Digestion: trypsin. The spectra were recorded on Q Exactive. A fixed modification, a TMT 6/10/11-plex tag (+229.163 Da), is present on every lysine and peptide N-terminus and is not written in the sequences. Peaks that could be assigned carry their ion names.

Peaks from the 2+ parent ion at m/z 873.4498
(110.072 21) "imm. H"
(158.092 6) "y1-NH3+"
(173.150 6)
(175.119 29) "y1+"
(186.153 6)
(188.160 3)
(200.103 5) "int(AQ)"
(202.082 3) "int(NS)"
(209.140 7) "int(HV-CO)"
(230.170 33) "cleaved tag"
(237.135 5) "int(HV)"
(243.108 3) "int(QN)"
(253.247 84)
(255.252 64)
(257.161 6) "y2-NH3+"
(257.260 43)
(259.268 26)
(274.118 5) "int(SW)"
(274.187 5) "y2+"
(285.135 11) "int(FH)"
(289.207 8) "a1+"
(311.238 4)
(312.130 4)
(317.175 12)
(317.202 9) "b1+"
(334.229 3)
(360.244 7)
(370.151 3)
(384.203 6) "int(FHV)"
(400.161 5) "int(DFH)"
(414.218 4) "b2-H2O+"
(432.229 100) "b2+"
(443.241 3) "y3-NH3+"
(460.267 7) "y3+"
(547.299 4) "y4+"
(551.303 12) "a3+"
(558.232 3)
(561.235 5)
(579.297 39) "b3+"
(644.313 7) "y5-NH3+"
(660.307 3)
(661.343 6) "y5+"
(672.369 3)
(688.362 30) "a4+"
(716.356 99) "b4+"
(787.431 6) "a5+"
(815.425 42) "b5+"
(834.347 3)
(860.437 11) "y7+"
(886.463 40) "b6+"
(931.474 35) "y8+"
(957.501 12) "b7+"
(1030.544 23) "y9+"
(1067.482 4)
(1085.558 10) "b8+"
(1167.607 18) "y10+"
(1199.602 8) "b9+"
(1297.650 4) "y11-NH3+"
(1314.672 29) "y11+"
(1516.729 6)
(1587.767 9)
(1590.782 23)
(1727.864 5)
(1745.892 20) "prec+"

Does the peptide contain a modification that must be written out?
None.

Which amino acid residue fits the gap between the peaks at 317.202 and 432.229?
The peaks are 115.027 apart, matching aspartate (D) with residue mass 115.027.

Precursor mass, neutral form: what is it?
1744.885 Da, found by subtracting 1.00728 from the m/z and multiplying the difference by 2.

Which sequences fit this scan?
SDFHVAAQNSWVR [near certain, 99%]